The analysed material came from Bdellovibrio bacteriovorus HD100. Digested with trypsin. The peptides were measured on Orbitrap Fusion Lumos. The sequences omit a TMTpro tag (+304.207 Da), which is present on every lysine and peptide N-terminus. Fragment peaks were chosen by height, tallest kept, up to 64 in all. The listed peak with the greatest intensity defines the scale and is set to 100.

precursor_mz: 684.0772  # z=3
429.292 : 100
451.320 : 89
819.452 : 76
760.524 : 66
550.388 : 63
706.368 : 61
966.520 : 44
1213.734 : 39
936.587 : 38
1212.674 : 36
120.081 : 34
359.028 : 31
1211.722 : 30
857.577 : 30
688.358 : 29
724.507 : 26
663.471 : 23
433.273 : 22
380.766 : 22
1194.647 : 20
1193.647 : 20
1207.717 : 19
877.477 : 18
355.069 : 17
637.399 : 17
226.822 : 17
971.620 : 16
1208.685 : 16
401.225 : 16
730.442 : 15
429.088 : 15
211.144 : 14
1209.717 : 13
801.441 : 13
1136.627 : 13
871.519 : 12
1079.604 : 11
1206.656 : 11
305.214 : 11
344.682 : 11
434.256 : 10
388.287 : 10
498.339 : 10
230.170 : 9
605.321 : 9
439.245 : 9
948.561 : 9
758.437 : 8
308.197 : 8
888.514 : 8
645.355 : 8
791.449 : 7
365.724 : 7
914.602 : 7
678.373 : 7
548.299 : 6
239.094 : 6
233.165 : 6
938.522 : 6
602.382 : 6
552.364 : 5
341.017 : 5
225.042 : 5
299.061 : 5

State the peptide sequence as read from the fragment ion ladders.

Given a precursor m/z of 684.0772 and a charge of 3+, the neutral mass equals 2049.210 Da.

y series, C-terminal residue first, counted from water plus a proton (19.018):
y1 451.320: +432.302 = K(+304.21)
y2 550.388: +99.068 = V
y3 663.471: +113.083 = L/I
y4 760.524: +97.053 = P
y5 857.577: +97.053 = P
y6 914.602: +57.025 = G
y7 971.620: +57.018 = G
Subtracting the last y ion from MH+: 1078.60 = a gap, left open

b ladder, starting at 1.007 for a proton, read from the N-terminus:
b1 434.256: +433.249 = E with the terminal +304.21
b2 548.299: +114.043 = N
b3 605.321: +57.022 = G
b4 706.368: +101.047 = T
b5 819.452: +113.084 = L/I
b6 966.520: +147.068 = F
b7 1079.604: +113.084 = L/I
b8 1136.627: +57.023 = G
b9 1193.647: +57.020 = G

So the match is ENGTIFLGGPPLVK, and its mass works out to 2049.212 Da. Telling L from I takes more than these masses.

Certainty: 99%
Peak identities:
| m/z | ion |
|---|---|
| 120.081 | imm. F |
| 211.144 | internal PL |
| 305.214 | whole tag |
| 308.197 | internal PPL |
| 380.766 | y4++ |
| 429.292 | y5++ |
| 434.256 | b1 |
| 451.320 | y1 |
| 548.299 | b2 |
| 550.388 | y2 |
| 605.321 | b3 |
| 663.471 | y3 |
| 678.373 | a4 |
| 688.358 | b4-H2O |
| 706.368 | b4 |
| 760.524 | y4 |
| 801.441 | b5-H2O |
| 819.452 | b5 |
| 857.577 | y5 |
| 914.602 | y6 |
| 938.522 | a6 |
| 966.520 | b6 |
| 971.620 | y7 |
| 1079.604 | b7 |
| 1136.627 | b8 |
| 1193.647 | b9 |
| 1194.647 | b9 13C |
Apparently also in the isolation window: QPDLIPLLR (2+, m/z 684.93): y4 498.339, b3 645.355, y6 724.507, b4 758.437, b5 871.519, y8 936.587